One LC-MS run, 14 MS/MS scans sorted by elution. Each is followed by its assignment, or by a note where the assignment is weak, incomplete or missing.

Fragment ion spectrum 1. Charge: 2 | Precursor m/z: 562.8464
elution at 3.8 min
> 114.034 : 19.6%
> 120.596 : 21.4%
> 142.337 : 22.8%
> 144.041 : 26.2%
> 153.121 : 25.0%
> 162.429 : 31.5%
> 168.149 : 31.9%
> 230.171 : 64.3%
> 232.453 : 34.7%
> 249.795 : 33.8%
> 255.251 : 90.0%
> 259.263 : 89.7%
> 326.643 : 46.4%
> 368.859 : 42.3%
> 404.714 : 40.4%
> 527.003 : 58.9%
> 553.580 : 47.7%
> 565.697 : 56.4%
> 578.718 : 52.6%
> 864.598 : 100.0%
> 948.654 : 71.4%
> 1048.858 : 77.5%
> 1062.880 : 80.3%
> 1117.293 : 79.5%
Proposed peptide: unknown

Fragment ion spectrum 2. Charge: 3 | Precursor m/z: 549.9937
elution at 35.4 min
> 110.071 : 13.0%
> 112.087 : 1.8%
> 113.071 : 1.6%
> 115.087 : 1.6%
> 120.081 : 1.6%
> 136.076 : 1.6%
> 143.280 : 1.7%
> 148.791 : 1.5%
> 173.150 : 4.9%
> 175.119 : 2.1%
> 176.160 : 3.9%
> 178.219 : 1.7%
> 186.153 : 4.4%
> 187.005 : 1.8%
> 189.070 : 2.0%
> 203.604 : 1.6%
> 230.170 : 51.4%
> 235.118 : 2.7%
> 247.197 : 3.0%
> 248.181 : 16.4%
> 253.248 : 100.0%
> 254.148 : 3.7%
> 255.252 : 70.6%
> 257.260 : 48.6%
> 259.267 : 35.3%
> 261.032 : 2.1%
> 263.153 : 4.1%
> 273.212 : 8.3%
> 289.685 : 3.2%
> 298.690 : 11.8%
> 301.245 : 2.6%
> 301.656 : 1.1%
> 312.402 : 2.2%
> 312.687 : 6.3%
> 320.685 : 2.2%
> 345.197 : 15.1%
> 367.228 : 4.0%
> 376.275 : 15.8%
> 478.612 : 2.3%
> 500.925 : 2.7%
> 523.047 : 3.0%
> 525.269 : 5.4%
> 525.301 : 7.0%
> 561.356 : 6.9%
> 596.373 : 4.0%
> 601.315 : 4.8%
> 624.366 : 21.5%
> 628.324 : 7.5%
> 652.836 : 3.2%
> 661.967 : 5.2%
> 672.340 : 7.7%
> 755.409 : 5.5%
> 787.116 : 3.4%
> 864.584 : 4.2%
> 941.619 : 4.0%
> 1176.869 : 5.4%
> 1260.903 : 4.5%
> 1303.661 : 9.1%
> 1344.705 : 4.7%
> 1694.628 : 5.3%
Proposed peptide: not identified

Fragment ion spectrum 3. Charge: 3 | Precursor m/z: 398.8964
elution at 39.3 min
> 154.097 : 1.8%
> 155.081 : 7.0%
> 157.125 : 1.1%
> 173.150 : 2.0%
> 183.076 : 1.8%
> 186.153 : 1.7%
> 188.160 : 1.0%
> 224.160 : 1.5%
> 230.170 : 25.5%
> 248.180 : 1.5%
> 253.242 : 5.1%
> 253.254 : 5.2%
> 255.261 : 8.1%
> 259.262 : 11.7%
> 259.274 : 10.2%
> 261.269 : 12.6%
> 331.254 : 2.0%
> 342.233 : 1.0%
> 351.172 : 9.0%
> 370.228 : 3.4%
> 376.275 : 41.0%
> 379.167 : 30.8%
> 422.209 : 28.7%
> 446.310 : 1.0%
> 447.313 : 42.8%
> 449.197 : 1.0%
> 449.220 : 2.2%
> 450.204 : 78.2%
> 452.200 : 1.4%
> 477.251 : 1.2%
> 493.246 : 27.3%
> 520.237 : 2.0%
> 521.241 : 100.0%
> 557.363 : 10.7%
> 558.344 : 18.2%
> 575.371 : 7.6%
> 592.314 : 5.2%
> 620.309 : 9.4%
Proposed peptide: [+229.1629]-C[+45.9877]AAVQAK[+229.1629] (0.90)
Peak labels: [(224.160, "y2^2"), (230.170, "whole tag"), (351.172, "a1"), (376.275, "y1"), (379.167, "b1"), (422.209, "a2"), (447.313, "y2"), (450.204, "b2"), (493.246, "a3"), (521.241, "b3"), (557.363, "y3-H2O"), (558.344, "y3-NH3"), (575.371, "y3"), (592.314, "a4"), (620.309, "b4")]

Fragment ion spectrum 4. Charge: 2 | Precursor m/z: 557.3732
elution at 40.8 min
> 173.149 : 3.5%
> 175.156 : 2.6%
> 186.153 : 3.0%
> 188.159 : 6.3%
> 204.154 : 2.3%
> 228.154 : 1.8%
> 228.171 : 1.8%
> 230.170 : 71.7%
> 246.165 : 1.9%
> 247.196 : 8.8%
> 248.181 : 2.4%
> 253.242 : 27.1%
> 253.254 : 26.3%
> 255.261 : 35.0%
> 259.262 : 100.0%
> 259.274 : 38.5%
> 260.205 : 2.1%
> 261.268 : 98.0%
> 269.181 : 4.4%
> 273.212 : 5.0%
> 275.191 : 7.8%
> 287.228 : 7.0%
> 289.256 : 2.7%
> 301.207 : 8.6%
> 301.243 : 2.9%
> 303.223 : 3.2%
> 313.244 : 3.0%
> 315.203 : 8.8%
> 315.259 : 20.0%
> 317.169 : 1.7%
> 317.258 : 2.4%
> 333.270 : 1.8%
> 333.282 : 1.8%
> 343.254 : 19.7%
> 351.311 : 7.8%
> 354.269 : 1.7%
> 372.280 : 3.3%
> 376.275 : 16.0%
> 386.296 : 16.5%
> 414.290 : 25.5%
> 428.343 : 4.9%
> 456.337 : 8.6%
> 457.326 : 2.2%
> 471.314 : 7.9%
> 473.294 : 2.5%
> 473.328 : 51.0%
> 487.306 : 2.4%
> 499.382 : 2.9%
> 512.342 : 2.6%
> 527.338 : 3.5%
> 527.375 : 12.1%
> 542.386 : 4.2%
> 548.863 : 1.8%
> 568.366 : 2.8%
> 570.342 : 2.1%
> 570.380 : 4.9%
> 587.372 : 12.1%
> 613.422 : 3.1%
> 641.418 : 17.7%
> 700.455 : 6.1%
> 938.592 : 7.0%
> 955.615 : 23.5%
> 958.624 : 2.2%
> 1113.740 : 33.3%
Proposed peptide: (+229.16)-AILGGPK(+229.16) (0.60)
Peak labels: [(230.170, "whole tag"), (273.212, "a1"), (301.207, "b1"), (376.275, "y1"), (386.296, "a2"), (414.290, "b2"), (473.328, "y2"), (499.382, "a3"), (512.342, "y3-H2O"), (527.375, "b3"), (548.863, "prec-NH3^2"), (570.342, "y4-NH3"), (587.372, "y4"), (613.422, "a5"), (641.418, "b5"), (700.455, "y5"), (1113.740, "prec")]

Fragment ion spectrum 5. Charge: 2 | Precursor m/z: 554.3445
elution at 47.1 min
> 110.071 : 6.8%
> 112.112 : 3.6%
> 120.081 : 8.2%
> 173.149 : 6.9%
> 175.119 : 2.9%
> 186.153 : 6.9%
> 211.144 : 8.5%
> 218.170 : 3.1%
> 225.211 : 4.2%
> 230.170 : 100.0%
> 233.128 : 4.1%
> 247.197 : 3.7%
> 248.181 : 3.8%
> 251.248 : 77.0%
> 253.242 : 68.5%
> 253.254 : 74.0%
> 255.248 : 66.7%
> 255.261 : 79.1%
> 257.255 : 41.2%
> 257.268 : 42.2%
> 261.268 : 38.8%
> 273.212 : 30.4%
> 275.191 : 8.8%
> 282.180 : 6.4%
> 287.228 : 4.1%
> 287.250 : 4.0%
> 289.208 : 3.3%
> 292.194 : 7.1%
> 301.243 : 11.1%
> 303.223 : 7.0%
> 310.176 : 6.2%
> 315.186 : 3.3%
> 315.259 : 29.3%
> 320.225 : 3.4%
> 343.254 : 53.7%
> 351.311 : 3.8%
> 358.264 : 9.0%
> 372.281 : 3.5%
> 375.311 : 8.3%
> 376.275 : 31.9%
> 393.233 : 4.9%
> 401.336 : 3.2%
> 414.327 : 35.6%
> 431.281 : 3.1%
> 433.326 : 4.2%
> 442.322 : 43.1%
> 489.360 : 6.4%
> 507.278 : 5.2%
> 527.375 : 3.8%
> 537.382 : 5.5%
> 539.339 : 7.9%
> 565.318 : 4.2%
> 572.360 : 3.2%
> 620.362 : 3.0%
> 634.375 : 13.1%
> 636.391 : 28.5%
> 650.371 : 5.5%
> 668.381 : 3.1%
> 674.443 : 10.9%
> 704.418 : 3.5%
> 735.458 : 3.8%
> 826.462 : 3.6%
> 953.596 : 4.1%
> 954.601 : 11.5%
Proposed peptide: no confident match

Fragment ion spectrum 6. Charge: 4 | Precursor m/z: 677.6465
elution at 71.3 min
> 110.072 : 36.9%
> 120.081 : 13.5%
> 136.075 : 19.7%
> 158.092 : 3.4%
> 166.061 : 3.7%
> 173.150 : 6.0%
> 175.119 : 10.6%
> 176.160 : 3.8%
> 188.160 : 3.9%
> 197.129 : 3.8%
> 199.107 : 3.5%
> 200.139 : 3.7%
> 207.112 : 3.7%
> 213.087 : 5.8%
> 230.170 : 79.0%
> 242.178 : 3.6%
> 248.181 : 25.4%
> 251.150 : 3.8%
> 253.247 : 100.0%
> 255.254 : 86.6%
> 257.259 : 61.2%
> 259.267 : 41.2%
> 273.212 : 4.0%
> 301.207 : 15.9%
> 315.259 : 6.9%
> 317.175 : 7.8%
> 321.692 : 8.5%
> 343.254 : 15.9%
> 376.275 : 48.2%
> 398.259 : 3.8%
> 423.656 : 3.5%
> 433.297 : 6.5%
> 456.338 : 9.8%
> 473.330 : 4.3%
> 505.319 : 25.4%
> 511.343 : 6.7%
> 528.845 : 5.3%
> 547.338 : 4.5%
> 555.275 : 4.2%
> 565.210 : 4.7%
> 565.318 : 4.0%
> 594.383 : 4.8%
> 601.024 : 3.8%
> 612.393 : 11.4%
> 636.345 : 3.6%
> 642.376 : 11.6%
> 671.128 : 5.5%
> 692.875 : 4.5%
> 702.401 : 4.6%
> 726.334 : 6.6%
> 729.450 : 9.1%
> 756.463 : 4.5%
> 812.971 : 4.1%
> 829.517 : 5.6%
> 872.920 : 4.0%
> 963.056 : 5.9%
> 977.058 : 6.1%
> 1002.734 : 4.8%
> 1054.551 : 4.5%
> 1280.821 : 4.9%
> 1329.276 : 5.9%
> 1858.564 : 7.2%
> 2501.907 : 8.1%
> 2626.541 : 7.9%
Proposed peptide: (+229.16)-LIWSVLEAERPTISQLHEK(+229.16) (0.90)
Peak labels: [(110.072, "imm H"), (230.170, "whole tag"), (315.259, "a1"), (321.692, "y3^2"), (343.254, "b1"), (376.275, "y1"), (456.338, "b2"), (505.319, "y2"), (642.376, "y3"), (729.450, "b4"), (812.971, "b12^2"), (977.058, "b15^2")]

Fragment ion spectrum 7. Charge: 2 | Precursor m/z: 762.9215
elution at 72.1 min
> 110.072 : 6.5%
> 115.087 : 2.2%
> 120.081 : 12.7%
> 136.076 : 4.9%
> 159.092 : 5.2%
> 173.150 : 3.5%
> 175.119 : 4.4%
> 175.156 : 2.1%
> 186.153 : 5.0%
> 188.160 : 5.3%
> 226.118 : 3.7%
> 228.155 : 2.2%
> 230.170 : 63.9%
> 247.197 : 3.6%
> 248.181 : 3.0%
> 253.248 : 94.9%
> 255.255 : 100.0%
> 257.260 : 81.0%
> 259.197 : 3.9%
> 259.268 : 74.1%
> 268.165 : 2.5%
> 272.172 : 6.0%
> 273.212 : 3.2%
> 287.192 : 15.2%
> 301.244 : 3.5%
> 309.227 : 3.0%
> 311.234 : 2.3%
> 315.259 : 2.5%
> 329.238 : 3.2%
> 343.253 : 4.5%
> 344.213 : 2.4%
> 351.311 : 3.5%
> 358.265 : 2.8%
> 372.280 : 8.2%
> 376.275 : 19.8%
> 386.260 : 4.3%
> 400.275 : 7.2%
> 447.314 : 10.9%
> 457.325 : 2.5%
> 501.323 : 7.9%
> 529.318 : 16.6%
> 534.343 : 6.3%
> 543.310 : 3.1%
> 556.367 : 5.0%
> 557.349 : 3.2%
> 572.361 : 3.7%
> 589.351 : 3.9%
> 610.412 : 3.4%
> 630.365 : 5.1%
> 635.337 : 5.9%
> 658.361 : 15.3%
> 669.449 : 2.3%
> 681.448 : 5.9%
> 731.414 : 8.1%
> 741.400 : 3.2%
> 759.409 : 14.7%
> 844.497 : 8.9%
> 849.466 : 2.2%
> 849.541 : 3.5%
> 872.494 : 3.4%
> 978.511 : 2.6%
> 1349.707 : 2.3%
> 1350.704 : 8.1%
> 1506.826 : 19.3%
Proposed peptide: none found

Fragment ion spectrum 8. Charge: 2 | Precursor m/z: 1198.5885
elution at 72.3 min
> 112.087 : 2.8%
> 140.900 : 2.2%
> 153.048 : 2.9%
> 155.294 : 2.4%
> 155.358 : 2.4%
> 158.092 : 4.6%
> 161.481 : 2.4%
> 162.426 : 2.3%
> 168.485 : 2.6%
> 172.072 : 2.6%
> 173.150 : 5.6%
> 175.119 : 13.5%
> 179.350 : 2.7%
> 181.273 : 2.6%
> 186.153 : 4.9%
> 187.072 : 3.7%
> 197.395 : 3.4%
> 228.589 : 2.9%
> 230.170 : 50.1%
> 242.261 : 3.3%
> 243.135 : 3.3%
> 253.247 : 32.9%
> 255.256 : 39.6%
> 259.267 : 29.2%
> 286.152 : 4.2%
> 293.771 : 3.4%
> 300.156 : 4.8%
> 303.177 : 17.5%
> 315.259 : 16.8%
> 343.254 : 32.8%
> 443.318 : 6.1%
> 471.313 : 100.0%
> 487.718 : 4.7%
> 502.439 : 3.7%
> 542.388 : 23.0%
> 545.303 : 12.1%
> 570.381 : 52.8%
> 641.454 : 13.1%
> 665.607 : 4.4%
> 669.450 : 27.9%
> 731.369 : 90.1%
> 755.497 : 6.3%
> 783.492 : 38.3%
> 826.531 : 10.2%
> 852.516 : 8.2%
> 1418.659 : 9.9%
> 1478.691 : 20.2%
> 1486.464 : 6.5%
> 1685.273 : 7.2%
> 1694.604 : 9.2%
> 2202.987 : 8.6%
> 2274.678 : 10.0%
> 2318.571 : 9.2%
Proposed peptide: unidentified

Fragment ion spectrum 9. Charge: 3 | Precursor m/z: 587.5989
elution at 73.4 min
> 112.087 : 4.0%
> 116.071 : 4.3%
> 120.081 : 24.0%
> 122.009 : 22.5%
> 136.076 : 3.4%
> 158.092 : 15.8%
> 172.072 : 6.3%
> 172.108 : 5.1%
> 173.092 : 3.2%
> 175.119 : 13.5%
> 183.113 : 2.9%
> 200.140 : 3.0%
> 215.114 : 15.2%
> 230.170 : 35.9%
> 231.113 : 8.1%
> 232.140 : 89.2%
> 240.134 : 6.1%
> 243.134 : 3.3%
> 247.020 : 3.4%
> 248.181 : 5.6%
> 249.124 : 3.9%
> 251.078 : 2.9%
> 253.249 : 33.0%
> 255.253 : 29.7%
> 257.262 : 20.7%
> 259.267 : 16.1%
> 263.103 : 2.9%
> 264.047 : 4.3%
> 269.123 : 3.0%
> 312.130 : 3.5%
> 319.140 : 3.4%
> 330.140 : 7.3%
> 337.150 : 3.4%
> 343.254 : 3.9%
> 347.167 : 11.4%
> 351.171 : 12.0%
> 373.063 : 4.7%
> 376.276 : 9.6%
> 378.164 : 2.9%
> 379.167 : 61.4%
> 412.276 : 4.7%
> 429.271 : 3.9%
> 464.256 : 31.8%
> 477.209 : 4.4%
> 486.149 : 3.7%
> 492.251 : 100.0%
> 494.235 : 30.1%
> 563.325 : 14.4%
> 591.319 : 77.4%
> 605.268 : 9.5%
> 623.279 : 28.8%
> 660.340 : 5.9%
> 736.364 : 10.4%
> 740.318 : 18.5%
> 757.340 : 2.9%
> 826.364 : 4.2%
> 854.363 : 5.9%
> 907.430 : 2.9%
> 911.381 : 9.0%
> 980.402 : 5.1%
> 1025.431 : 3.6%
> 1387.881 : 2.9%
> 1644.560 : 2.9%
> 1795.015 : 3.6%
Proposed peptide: [+229.1629]-C[+45.9877]LVC[+45.9877]NGNLEFDGR (0.90)
Peak labels: [(112.087, "imm R-NH3"), (120.081, "imm F"), (158.092, "y1-NH3"), (172.072, "internal NG"), (175.119, "y1"), (215.114, "y2-NH3"), (230.170, "whole tag"), (232.140, "y2"), (243.134, "internal LE"), (263.103, "internal FD"), (264.047, "internal C[+45.9877]N"), (330.140, "y3-NH3"), (347.167, "y3"), (351.171, "a1"), (379.167, "b1"), (464.256, "a2"), (477.209, "y4-NH3"), (492.251, "b2"), (494.235, "y4"), (563.325, "a3"), (591.319, "b3"), (605.268, "y5-H2O"), (623.279, "y5"), (736.364, "y6"), (740.318, "b4"), (826.364, "a5"), (854.363, "b5"), (907.430, "y8"), (911.381, "b6"), (1025.431, "b7")]

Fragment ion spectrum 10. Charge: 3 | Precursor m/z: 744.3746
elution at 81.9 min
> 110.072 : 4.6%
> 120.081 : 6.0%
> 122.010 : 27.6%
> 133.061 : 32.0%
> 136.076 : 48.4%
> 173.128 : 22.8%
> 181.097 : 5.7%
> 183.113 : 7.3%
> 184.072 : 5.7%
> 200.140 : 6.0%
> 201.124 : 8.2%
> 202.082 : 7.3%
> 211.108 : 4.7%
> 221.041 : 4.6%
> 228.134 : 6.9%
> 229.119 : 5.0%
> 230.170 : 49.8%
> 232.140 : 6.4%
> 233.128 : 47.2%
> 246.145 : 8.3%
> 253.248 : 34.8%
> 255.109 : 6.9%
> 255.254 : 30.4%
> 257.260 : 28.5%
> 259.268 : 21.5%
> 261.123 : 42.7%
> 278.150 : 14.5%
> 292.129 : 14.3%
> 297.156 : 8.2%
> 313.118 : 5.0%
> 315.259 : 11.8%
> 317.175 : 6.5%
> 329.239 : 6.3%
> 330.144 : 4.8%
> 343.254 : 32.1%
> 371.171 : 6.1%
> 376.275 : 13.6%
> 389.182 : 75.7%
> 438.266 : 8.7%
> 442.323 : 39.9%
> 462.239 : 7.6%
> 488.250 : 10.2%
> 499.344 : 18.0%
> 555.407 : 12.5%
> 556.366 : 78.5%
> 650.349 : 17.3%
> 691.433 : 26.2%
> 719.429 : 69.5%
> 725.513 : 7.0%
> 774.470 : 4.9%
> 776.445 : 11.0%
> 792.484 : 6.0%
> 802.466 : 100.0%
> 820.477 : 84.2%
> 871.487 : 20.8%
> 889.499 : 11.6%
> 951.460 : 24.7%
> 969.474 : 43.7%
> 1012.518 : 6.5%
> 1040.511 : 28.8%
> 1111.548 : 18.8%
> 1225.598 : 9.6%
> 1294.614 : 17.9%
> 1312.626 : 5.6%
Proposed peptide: none found

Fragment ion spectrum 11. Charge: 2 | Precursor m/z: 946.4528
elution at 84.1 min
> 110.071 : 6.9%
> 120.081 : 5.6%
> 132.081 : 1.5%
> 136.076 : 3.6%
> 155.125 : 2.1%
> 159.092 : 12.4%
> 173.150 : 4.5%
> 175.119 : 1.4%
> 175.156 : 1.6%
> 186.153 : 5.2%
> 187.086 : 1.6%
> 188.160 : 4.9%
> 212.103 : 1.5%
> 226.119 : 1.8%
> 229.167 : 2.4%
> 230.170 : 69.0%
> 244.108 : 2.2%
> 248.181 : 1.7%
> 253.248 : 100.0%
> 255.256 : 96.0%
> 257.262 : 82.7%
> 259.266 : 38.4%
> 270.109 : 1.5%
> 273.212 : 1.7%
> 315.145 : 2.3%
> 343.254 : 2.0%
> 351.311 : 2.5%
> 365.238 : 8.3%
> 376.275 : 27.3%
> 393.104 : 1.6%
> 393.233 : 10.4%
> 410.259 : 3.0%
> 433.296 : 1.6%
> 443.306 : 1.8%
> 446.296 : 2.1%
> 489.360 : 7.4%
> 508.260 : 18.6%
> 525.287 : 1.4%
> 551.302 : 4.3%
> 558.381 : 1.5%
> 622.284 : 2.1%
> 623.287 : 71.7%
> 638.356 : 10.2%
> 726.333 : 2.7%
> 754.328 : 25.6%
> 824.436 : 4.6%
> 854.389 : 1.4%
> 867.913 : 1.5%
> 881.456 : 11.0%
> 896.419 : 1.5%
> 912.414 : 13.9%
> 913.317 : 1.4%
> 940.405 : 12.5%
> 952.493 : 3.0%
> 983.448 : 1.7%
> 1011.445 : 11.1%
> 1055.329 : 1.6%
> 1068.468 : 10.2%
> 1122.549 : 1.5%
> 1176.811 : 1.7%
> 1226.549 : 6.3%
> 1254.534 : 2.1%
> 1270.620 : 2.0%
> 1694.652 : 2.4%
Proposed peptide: [+229.1629]-YDDMWAGWC[+45.9877]IK[+229.1629] (0.90)
Peak labels: [(136.076, "imm Y"), (159.092, "imm W"), (230.170, "whole tag"), (315.145, "internal WAG"), (365.238, "a1"), (376.275, "y1"), (393.104, "internal GWC[+45.9877]"), (393.233, "b1"), (489.360, "y2"), (508.260, "b2"), (623.287, "b3"), (638.356, "y3"), (726.333, "a4"), (754.328, "b4"), (824.436, "y4"), (881.456, "y5"), (912.414, "a5"), (940.405, "b5"), (952.493, "y6"), (983.448, "a6"), (1011.445, "b6"), (1068.468, "b7"), (1226.549, "a8"), (1254.534, "b8")]

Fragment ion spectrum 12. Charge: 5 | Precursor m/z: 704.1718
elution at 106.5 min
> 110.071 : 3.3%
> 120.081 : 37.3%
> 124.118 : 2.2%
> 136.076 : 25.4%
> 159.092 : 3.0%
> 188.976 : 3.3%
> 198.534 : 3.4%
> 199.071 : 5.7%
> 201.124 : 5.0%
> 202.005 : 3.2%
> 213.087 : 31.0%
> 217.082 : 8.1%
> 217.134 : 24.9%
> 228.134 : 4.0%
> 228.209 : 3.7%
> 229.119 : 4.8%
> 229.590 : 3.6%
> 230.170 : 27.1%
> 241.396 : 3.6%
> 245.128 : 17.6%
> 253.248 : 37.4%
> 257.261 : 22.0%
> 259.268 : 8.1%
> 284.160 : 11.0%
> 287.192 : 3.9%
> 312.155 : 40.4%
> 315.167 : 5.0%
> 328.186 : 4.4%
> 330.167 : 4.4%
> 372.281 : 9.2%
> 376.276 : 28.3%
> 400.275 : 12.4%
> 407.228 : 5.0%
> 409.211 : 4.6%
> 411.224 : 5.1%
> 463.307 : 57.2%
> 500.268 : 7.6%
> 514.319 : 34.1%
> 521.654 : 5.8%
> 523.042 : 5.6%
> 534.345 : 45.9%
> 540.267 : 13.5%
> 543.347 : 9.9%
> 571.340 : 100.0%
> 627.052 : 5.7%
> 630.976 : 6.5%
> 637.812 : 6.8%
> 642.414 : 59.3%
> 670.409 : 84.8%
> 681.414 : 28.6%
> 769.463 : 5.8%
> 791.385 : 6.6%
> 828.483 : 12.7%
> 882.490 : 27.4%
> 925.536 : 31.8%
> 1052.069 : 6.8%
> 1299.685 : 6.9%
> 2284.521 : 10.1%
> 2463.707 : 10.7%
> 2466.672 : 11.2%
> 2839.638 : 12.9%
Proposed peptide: [+229.1629]-GLNGVPDVVEC[+45.9877]SYVQSNIISELPFFASK[+229.1629] (0.90)
Peak labels: [(120.081, "imm F"), (136.076, "imm Y"), (199.071, "internal SE-H2O"), (201.124, "internal IS"), (213.087, "internal PD"), (217.082, "internal SE"), (217.134, "internal PF-CO"), (228.134, "internal LN"), (229.119, "internal VE"), (230.170, "whole tag"), (245.128, "internal PF"), (287.192, "b1"), (312.155, "internal VPD"), (315.167, "internal VQS"), (328.186, "internal VVE"), (330.167, "internal ISE"), (372.281, "a2"), (376.276, "y1"), (400.275, "b2"), (411.224, "internal VPDV"), (463.307, "y2"), (514.319, "b3"), (534.345, "y3"), (540.267, "internal PDVVE"), (543.347, "a4"), (571.340, "b4"), (642.414, "a5"), (670.409, "b5"), (681.414, "y4"), (828.483, "y5"), (882.490, "b7"), (925.536, "y6")]

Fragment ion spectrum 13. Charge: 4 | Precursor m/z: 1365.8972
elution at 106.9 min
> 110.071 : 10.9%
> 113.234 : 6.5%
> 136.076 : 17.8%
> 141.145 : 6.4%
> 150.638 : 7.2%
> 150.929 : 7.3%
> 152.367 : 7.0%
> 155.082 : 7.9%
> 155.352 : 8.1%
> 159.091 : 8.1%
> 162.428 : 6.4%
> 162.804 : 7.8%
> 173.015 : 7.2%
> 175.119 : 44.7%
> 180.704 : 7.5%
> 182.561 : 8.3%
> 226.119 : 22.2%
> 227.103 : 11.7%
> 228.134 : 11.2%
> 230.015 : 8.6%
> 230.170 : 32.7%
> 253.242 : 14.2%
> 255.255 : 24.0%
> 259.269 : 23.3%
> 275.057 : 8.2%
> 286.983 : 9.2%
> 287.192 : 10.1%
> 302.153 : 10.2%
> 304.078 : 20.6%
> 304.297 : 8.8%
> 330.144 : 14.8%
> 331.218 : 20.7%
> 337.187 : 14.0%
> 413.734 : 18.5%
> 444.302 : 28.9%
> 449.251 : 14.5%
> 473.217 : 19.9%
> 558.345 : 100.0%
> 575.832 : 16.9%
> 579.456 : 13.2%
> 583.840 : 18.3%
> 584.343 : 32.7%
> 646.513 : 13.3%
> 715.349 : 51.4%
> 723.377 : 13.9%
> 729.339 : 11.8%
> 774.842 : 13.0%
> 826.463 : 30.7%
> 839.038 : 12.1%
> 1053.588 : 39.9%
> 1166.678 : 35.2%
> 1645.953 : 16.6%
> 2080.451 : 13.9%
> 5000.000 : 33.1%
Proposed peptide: none found

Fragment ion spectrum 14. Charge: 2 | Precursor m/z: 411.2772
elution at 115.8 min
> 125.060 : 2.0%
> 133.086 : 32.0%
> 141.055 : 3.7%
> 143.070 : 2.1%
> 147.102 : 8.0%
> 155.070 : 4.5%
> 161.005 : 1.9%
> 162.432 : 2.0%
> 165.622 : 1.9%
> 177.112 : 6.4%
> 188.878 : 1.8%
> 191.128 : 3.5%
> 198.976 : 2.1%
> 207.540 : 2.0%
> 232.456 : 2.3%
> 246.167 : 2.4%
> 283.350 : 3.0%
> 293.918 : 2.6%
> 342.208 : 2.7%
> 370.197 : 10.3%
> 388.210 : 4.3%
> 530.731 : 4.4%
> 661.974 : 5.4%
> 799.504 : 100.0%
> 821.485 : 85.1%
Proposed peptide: no reliable match

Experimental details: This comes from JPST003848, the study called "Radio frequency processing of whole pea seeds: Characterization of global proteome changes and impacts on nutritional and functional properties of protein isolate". Biological source: Lathyrus oleraceus subsp. oleraceus. Recorded for this sample: material: seed protein isolate. Enzyme: trypsin. Instrument: Q Exactive.